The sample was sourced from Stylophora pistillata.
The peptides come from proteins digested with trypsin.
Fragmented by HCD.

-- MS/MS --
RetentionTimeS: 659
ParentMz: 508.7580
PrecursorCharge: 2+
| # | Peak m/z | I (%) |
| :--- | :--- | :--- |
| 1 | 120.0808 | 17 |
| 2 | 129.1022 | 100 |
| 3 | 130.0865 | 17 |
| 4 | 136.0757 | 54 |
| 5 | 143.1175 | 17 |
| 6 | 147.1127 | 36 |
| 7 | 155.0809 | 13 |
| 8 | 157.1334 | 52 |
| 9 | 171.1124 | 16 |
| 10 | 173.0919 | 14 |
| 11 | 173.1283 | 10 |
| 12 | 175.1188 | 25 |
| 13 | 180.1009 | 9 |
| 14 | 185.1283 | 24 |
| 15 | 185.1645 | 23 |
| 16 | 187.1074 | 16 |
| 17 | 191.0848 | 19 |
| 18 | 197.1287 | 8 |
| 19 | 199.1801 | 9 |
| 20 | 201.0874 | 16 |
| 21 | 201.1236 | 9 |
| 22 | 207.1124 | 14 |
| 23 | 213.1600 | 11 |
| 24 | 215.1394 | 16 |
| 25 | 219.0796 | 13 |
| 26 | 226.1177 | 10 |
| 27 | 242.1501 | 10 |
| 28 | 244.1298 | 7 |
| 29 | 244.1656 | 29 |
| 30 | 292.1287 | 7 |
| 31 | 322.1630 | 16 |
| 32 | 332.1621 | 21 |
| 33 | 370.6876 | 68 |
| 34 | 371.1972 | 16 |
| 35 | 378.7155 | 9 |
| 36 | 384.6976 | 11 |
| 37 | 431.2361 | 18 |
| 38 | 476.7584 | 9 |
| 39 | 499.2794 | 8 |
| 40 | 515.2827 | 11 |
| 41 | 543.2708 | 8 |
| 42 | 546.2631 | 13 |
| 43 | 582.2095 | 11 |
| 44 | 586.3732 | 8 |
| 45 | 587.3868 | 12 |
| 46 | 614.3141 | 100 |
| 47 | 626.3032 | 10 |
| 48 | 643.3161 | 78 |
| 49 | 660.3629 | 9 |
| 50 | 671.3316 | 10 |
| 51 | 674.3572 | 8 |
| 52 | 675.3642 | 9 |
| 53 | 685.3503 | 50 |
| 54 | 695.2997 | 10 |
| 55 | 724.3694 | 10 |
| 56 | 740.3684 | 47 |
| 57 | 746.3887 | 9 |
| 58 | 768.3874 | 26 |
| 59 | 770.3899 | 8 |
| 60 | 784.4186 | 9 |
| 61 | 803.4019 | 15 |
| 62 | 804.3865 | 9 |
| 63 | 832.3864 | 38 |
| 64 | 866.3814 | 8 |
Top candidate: ALM(ox)APGSEPK (confident)
Modified residues: oxidation on M3; Molecular formula: C43H73N11O15S; Monoisotopic mass: 1015.5008 Da; Precursor error: +0.6 ppm; Cleavages seen: 5 of 9; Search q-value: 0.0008; Protein's organism: Stylophora pistillata; Stretches of unproven order: A1-L2, P5-E8
Fragment assignments:
mz,ion
147.11,y1
244.17,y2
614.31,y6
685.35,y7
832.39,y8
185.13,b2
332.16,b3
129.10,y1-H2O
130.09,y1-NH3
768.39,y8-CH4SO
157.13,a2
476.76,p-CH4SO 2+
226.12,internal APG